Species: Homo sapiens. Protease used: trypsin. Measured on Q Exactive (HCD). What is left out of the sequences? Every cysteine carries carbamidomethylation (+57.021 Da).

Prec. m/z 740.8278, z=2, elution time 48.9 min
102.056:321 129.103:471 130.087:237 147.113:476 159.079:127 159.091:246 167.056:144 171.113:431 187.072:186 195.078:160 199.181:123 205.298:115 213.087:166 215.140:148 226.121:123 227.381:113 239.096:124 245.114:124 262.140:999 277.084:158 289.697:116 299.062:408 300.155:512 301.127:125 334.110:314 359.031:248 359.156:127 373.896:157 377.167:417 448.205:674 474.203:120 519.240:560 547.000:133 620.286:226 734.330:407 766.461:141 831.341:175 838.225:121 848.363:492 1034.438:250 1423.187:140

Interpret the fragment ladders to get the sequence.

Neutral mass 1479.641 Da (precursor m/z 740.8278, 2+).

With water plus a proton (19.018) as the starting point, the y ladder from the C-terminus reads:
y1 147.113: +128.095 = K
y2 262.140: +115.027 = D
y3 377.167: +115.027 = D
y4 448.205: +71.038 = A
y5 519.240: +71.035 = A
y6 620.286: +101.046 = T
y7 734.330: +114.044 = N
y8 848.363: +114.033 = N
Going from the last y ion to the whole peptide (MH+): 632.29 = a gap of unknown composition

b series, reading in from the N-terminus, initial value a proton (1.007):
b2 171.113: +170.106 = maybe A + V, or G + L/I; order not shown
b3 300.155: +129.042 = E

b 300.155 plus y 848.363 differs from the neutral mass plus two protons by 333.14 = maybe F + W; order not shown

Sequence with mass gaps: <170.106>E<333.14>NNTAADDK.

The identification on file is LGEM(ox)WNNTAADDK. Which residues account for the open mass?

170.106 Da is LG, whose residues add up to 170.106.
333.14 Da is M(ox)W, whose residues add up to 333.115.
Whole peptide: calculated 1479.630 Da, measured 1479.641.

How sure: 0.99
Explained peaks: 147.11 y_1+ +K | 262.14 y_2+ +D | 377.17 y_3+ +D | 448.21 y_4+ +A | 519.24 y_5+ +A | 620.29 y_6+ +T | 734.33 y_7+ +N | 848.36 y_8+ +N | 171.11 b_2+ +LG | 300.16 b_3+ +E | 129.10 y_1-H2O+ | 130.09 y_1-NH3+ | 245.11 y_2-NH3+ | 359.16 y_3-H2O+ | 831.34 y_8-NH3+ | 187.07 internal GE | 277.08 internal EM(ox) | 301.13 internal WN | 102.06 E immonium | 159.09 W immonium